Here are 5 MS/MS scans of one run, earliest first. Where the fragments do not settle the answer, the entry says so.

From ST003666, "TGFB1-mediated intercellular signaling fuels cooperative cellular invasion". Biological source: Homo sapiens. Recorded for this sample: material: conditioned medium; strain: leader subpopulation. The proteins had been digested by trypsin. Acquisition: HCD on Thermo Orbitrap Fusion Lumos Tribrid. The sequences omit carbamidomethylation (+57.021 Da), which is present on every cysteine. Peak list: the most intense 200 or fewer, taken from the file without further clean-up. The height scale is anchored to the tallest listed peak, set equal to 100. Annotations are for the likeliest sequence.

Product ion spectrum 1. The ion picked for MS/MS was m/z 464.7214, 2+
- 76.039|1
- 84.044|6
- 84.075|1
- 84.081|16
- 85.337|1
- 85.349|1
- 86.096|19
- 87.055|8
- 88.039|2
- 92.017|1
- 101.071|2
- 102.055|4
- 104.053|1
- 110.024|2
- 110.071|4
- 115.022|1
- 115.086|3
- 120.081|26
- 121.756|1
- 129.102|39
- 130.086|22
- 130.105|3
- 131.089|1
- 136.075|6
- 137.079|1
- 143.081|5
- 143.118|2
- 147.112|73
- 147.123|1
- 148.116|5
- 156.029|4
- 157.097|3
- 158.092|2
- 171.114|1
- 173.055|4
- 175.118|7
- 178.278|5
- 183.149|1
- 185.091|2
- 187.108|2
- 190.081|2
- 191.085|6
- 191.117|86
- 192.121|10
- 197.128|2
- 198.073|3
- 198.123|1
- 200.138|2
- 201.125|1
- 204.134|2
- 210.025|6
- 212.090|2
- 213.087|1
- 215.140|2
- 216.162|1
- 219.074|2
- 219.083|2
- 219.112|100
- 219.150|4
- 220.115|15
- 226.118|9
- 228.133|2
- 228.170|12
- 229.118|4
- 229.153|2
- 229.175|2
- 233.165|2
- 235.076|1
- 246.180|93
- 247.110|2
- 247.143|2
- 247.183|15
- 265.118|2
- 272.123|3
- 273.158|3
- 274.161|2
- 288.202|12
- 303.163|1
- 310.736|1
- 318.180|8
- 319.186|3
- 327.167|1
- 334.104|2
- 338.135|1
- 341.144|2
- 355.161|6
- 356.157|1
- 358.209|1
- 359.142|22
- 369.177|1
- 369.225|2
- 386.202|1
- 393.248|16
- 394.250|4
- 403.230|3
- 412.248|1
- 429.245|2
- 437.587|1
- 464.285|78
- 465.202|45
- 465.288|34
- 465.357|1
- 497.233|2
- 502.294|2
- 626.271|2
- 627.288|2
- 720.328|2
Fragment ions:
76.039,y1
190.081,y2
303.163,y3
157.097,b2
272.123,b3
369.177,b4
497.233,b5
626.271,b6
173.055,y2-NH3
129.102,a2
84.044,imm E-H2O
86.096,imm L/I
87.055,imm N
88.039,imm D
101.071,imm Q
102.055,imm E
130.105,a2 iso1
Suggested sequence: VGDPQELNG
Est. probability: 80%
Other candidates: none

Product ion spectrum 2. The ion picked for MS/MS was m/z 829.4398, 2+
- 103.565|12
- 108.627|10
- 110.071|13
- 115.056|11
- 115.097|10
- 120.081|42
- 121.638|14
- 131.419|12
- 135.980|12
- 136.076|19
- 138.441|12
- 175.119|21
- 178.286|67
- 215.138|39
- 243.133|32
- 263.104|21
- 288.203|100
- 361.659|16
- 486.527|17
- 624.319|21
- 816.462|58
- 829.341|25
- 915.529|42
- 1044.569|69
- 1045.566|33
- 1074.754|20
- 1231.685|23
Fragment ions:
175.119,y1
288.203,y2
816.462,y7
915.529,y8
1044.569,y9
243.133,b2
215.138,a2
1045.566,y9 iso1
Suggested sequence: IEGQSVEVSNIVDIR
Est. probability: 90%
Other candidates: none
Theoretical neutral mass: 1656.8683 Da
Mass error: -1.9 ppm
Residues the ladder does not order: I1-E2, G3-V6, S9-D13

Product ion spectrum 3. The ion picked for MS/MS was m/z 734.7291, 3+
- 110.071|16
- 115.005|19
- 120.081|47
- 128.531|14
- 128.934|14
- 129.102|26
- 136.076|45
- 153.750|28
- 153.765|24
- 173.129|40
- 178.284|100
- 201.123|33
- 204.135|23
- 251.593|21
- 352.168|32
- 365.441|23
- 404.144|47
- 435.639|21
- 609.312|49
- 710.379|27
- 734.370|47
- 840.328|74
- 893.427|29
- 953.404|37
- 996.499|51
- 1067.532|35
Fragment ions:
204.135,y2
609.312,y5
710.379,y6
201.123,b2
996.499,b9
1067.532,b10
129.102,y1-H2O
173.129,a2
136.076,imm Y
Suggested sequence: VTGNLRPEEALQALTIYEGK
Est. probability: 90%
Other candidates: none
Theoretical neutral mass: 2201.1692 Da
Mass error: -1.7 ppm
Residues the ladder does not order: V1-T2, G3-E9, L11-L14, I16-E18, G19-K20

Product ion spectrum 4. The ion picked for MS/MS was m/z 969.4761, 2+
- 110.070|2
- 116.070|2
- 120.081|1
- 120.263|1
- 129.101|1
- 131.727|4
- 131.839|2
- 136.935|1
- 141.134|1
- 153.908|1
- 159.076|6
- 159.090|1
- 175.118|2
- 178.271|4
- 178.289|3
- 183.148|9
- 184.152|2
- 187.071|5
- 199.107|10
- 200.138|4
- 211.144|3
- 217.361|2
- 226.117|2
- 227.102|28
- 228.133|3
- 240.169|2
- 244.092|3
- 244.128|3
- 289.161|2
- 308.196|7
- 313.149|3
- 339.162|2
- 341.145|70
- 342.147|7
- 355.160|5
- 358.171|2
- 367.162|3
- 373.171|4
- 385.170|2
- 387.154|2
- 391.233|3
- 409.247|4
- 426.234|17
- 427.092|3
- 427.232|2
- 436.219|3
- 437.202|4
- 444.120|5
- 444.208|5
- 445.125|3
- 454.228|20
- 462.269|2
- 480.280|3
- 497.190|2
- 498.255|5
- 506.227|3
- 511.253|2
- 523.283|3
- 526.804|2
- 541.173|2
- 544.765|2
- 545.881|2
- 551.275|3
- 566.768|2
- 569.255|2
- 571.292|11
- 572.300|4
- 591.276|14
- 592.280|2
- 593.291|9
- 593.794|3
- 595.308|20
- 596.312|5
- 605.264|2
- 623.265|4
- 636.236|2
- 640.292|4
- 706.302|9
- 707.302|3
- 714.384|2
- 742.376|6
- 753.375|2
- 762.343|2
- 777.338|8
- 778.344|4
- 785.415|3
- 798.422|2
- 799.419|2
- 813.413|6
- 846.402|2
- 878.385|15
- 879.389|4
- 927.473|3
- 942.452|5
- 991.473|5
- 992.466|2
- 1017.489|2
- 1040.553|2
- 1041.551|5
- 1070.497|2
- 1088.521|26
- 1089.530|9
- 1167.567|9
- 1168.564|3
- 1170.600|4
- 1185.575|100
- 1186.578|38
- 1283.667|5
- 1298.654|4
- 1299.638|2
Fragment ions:
244.128,y2
373.171,y3
444.208,y4
591.276,y5
706.302,y6
777.338,y7
878.385,y8
991.473,y9
1088.521,y10
544.765,y10(2+)
1185.575,y11
593.291,y11(2+)
1298.654,y12
187.071,b2
640.292,b6
753.375,b7
129.101,y1-H2O
226.117,y2-H2O
227.102,y2-NH3
355.160,y3-H2O
1167.567,y11-H2O
623.265,b6-NH3
159.076,a2
183.148,internal IP-CO
200.138,internal NL-CO
211.144,internal IP
228.133,internal NL
244.092,internal EN
308.196,internal LPP
341.145,internal PEN
454.228,internal IPEN
480.280,internal PPLTA
498.255,internal PLTAD
595.308,internal PPLTAD
120.081,imm F
184.152,internal IP-CO iso1
342.147,internal PEN iso1
592.280,y5 iso1
593.794,y11(2+) iso1
596.312,internal PPLTAD iso1
707.302,y6 iso1
778.344,y7 iso1
879.389,y8 iso1
1089.530,y10 iso1
1168.564,y11-H2O iso1
1186.578,y11 iso1
Suggested sequence: DAIPENLPPLTADFAED(-h2o)K
Est. probability: 85%
Other candidates: none
Theoretical neutral mass: 1936.9418 Da
Mass error: -2.2 ppm
Residues the ladder does not order: D1-A2, I3-N6, D17-K18

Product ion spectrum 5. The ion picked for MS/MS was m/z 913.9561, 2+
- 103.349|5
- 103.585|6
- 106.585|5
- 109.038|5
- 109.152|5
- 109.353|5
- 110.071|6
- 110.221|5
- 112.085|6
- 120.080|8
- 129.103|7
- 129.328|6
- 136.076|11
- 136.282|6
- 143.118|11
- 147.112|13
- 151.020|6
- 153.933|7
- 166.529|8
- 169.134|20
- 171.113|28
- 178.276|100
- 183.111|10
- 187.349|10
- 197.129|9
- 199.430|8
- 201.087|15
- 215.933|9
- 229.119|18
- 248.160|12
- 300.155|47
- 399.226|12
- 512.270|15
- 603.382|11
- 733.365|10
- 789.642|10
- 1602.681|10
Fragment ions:
147.112,y1
248.160,y2
512.270,y4
171.113,b2
300.155,b3
399.226,b4
129.103,y1-H2O
143.118,a2
136.076,imm Y
Suggested sequence: VAEVVETMEDLVTYTK
Est. probability: 90%
Other candidates: none
Theoretical neutral mass: 1825.9019 Da
Mass error: -2.3 ppm
Residues the ladder does not order: V1-A2, V5-V12, T13-Y14